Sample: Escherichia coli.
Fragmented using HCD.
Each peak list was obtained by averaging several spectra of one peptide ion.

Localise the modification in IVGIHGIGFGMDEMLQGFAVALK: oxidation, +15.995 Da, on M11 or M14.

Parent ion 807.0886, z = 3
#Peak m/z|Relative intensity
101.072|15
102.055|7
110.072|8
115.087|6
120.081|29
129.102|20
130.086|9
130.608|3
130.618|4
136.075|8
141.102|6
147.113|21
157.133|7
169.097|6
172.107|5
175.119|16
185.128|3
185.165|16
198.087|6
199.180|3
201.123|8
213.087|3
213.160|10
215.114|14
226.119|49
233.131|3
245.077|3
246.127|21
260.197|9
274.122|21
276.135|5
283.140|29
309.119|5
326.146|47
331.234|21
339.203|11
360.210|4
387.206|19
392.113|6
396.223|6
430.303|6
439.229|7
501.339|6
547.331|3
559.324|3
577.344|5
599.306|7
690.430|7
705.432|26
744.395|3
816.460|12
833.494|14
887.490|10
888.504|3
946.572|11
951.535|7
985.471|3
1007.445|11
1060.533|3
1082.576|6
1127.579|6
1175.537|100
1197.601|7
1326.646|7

The answer is M14, corresponding to IVGIHGIGFGMDEM[+15.9949]LQGFAVALK. Evidence: b12++ at 599.306, b12 at 1197.601 and b13 at 1326.646. Fits M14. Does not fit M11.

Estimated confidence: 99%
Assigned peaks: {"imm Q": 101.072, "imm E": 102.055, "imm H": 110.072, "imm F": 120.081, "y1-H2O": 129.102, "y1-NH3": 130.086, "y1": 147.113, "a2": 185.165, "b2": 213.160, "y2": 260.197, "int GFA": 276.135, "y3": 331.234, "int DEM[+15.9949]": 392.113, "y4": 430.303, "y5": 501.339, "b6": 577.344, "b12++": 599.306, "b7": 690.430, "y7": 705.432, "y8-NH3": 816.460, "y8": 833.494, "y9": 946.572, "b10": 951.535, "b11": 1082.576, "b12": 1197.601, "b13": 1326.646}